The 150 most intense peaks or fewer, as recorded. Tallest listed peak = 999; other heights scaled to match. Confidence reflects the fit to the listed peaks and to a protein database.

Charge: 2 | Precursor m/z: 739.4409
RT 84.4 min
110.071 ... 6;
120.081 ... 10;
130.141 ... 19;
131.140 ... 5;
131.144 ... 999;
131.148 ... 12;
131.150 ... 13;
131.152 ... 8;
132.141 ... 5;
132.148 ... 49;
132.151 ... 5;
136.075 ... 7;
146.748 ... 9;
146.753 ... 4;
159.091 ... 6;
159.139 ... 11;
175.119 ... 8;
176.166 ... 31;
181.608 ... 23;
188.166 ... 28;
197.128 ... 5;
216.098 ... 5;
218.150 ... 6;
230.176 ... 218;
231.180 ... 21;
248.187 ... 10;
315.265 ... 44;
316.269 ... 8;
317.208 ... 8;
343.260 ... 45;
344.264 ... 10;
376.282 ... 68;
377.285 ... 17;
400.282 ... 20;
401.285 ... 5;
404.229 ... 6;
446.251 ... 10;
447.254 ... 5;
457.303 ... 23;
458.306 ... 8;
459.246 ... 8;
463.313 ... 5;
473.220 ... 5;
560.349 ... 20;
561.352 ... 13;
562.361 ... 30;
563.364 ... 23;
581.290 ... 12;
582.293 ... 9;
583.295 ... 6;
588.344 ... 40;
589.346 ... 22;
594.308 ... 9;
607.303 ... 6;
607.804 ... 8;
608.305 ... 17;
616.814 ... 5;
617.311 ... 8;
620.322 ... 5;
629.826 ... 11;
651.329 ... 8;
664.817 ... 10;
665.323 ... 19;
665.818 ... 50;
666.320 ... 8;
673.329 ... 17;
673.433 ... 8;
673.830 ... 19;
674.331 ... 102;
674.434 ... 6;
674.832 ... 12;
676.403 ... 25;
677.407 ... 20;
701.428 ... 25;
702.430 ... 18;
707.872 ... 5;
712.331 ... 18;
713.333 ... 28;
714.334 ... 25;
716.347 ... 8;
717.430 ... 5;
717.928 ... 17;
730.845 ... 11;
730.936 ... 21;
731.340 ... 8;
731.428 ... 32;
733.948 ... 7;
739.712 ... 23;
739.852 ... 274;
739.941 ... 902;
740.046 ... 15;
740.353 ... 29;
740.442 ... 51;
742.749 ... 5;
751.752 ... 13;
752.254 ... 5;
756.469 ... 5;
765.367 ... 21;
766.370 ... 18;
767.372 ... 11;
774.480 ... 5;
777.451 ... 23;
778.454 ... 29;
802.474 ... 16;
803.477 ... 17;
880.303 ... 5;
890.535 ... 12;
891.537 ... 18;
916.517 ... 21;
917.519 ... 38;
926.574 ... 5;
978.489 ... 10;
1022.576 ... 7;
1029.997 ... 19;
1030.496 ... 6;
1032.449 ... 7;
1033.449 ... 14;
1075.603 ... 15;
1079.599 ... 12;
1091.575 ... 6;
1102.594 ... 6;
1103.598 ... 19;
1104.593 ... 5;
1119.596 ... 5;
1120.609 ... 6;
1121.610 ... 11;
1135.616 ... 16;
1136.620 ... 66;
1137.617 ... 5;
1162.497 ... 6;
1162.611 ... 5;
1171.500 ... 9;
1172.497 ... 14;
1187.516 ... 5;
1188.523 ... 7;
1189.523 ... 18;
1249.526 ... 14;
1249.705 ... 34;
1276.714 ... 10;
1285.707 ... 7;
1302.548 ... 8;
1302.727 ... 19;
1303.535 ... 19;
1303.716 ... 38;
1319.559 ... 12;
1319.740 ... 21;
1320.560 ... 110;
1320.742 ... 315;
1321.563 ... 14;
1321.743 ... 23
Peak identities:
reporter 130.141
reporter 131.140
reporter 131.144
reporter 131.148
reporter 131.150
reporter 131.152
W immonium 159.091
a1 315.265
a1 M+1 316.269
b1 343.260
b1 M+1 344.264
y1 376.282
y1 M+1 377.285
b2 400.282
b2 M+1 401.285
b3 457.303
b3 M+1 458.306
a4 560.349
a4 M+1 561.352
y2 562.361
y2 M+1 563.364
b4 588.344
b4 M+1 589.346
a5 673.433
a5 M+1 674.434
y3 676.403
y3 M+1 677.407
b5 701.428
b5 M+1 702.430
precursor-NH3^2 730.936
a6 774.480
y4 777.451
b6 802.474
y5 890.535
b7 916.517
b8 1102.594
y8 1135.616
Candidates:
- [+229.1629]-LGGMLTNWK[+229.1629], probability 99%
Modifications: a TMT 6/10/11-plex tag on the N-terminus and a TMT 6/10/11-plex tag on K9
Formula: C62[13C]8H114N14[15N]2O16S
Precursor mass error: +9.7 ppm
Explained intensity: 33%
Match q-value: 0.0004
Source protein: Small ribosomal subunit protein uS2 (rpsB, P0A7V2)
Observed mass: 1476.867 Da
Order not fixed by the main ion series: none

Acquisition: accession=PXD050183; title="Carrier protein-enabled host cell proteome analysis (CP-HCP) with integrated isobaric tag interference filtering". The biological source of the sample is Escherichia coli. DH5-alpha E. coli grown in LB, lysed, trypsin-digested, TMT-labelled and multiplexed with varying carrier proteome and BSA; analysed on Orbitrap Fusion by data-dependent MS2 or SPS-MS3 with real-time search. Sample conditions: strain: DH5-alpha; material: cell lysate digest; medium: LB broth. Digestion enzyme: trypsin. Instrument: Orbitrap Fusion (fragmentation by HCD).